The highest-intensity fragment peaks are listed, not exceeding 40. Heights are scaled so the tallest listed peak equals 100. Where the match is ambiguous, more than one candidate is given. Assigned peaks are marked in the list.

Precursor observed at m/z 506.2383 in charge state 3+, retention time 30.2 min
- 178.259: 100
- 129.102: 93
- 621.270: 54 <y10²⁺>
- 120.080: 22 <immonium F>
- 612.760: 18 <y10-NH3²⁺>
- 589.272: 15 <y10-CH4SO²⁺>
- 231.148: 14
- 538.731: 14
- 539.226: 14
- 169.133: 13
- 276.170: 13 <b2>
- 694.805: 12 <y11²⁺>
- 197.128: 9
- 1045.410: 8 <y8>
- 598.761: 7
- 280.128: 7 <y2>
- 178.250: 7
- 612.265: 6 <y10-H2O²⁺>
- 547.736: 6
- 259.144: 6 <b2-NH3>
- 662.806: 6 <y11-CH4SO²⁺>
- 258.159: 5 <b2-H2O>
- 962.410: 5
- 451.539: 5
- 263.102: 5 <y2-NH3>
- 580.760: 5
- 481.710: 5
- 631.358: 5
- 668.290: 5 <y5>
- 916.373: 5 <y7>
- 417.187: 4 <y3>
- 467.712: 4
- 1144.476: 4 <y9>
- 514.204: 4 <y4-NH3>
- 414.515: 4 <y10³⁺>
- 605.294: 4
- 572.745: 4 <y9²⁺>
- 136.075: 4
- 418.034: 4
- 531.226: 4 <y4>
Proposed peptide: KFPVEM(ox)THNHNF (prob. 99%)
Modifications: oxidation on M6
Chemical formula: C68H97N19O19S
Calculated mass: 1515.6929 Da
Mass error: +0.1 ppm
Explained intensity: 40%
Bonds covered: 9 of 11
Residues whose order the peaks leave open: M6-T7, N11-F12

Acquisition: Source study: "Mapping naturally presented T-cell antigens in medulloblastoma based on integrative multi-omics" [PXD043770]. Species: Homo sapiens. Recorded for this sample: material: brain tumor tissue; clinical group: medulloblastoma; extract: HLA class II immunoprecipitation (Tü39 and L243). The analysis was done without digesting the sample with a protease. Peptides were fragmented with HCD and the spectra were recorded on Orbitrap Fusion Lumos.